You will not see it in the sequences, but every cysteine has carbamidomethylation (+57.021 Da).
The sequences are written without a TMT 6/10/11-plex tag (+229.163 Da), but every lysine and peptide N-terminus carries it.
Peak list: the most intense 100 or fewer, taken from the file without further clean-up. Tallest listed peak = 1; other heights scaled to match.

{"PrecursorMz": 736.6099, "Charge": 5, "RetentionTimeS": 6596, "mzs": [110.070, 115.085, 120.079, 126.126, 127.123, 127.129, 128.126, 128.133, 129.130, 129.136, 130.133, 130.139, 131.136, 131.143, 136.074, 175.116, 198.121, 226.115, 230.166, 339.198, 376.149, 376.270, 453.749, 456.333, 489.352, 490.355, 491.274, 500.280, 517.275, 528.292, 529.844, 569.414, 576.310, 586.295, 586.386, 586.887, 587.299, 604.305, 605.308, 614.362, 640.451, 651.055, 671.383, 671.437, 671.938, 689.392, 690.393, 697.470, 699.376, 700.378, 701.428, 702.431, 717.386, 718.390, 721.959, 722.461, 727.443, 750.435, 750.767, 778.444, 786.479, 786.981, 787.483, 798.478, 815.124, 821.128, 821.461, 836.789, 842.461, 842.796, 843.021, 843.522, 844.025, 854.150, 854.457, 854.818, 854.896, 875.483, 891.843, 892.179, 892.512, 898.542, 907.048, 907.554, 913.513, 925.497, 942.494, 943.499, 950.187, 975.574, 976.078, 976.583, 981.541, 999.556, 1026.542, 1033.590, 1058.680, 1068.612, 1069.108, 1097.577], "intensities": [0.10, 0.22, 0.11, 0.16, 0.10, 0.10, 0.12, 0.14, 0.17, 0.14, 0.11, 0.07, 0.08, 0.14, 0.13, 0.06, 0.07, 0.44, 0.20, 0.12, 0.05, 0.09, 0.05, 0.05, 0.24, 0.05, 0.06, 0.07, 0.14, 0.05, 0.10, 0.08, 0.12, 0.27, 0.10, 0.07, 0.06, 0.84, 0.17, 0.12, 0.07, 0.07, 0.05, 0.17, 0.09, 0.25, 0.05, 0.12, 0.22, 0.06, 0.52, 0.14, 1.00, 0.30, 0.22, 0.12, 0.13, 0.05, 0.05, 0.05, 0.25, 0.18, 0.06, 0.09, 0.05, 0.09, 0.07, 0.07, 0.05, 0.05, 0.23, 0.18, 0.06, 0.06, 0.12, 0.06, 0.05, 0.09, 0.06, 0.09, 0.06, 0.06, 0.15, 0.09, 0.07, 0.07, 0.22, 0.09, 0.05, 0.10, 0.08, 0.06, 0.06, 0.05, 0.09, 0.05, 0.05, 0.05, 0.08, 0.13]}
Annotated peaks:
- y1, 376.270
- y2, 489.352
- y4, 701.428
- y5, 1058.680
- y5++, 529.844
- y6++, 586.386
- y8++, 671.437
- y9++, 721.959
- y10++, 786.479
- y11++, 843.021
- y12++, 907.048
- y13++, 975.574
- y15++, 1068.612
- y16+++, 750.435
- y18+++, 842.461
- y19+++, 875.483
- b3, 517.275
- b4, 604.305
- b5, 717.386
- b7, 942.494
- y12-NH3++, 898.542
- b4-H2O, 586.295
- b5-H2O, 699.376
- a4, 576.310
- a5, 689.392
- internal-PQ-CO, 198.121
- internal-PQ, 226.115
- internal-LPQ, 339.198
- internal-VEM[Oxidation], 376.149
- Imm-H, 110.070
- tag ion, 230.166
- reporter, 126.126
- reporter, 127.123
- reporter, 127.129
- reporter, 128.126
- reporter, 128.133
- reporter, 129.130
- reporter, 129.136
- reporter, 130.133
- reporter, 130.139
- reporter, 131.136
- reporter, 131.143
- y2 M+1, 490.355
- y6++ M+1, 586.887
- b4-H2O M+1, 587.299
- b4 M+1, 605.308
- y8++ M+1, 671.938
- a5 M+1, 690.393
- b5-H2O M+1, 700.378
- y4 M+1, 702.431
- b5 M+1, 718.390
- y9++ M+1, 722.461
- y16+++ M+1, 750.767
- y10++ M+1, 786.981
- y10++ M+2, 787.483
- y18+++ M+1, 842.796
- y11++ M+1, 843.522
- y11++ M+2, 844.025
- y12++ M+1, 907.554
- b7 M+1, 943.499
- y13++ M+1, 976.078
- y13++ M+2, 976.583
- y15++ M+1, 1069.108
Call: EASSLPQLVEM[Oxidation]IADHQIETGLLKPDLK
Certainty: secure
Bonds covered: 19 of 26 | Source protein: Electrogenic sodium bicarbonate cotransporter 1 (Slc4a4, O88343) | Taxon: Mus musculus | Measured neutral mass: 3678.013 Da

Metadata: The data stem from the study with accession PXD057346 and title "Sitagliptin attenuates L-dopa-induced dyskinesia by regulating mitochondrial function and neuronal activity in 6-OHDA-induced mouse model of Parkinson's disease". The sample under study is from Mus musculus. Sample details: run type: fraction series; material: striatum; mixed conditions: vehicle + L-dopa and sitagliptin + L-dopa; fraction: fraction 09. Digestion protease: trypsin. Tandem mass spectra were obtained on Orbitrap Exploris 240 by means of HCD fragmentation.